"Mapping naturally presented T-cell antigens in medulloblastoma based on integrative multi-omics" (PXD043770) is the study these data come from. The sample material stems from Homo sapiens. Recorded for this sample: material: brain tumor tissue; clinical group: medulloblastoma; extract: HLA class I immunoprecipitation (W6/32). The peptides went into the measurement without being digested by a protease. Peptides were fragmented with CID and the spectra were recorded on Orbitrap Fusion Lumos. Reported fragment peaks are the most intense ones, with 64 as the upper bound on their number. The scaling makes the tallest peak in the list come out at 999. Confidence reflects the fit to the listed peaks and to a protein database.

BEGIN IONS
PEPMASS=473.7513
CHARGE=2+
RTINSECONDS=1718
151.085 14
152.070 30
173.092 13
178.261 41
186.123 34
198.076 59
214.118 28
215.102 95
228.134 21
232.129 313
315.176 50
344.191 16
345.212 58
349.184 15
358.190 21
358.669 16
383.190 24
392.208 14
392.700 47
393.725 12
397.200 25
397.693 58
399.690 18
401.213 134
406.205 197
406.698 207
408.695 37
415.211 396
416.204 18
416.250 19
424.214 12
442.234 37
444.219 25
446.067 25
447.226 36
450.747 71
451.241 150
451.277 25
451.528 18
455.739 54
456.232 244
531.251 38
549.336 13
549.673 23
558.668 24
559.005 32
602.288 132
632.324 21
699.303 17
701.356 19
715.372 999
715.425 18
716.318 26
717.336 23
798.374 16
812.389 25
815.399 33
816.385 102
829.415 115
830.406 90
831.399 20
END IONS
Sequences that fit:
* GTRESAINV (firm)
PTMs: none | Chemical formula: C38H67N13O15 | Calculated mass: 945.4880 Da | Backbone bonds with an ion: 6 of 8 | Organism: Homo sapiens | Precursor neutral mass: 945.488 Da | Residues whose order the peaks leave open: G1-R3
Fragment matches:
715.372 → b(7)
415.211 → b(8)(2+)
232.129 → y(2)
406.698 → b(8)-NH3(2+)
406.205 → b(8)-H2O(2+)
602.288 → b(6)
829.415 → b(8)
215.102 → y(2)-NH3
345.212 → y(3)
315.176 → b(3)
531.251 → b(5)
214.118 → y(2)-H2O
812.389 → b(8)-NH3
444.219 → b(4)
228.134 → internal-IN
358.190 → b(7)(2+)
632.324 → y(6)
416.250 → y(4)
349.184 → b(7)-H2O(2+)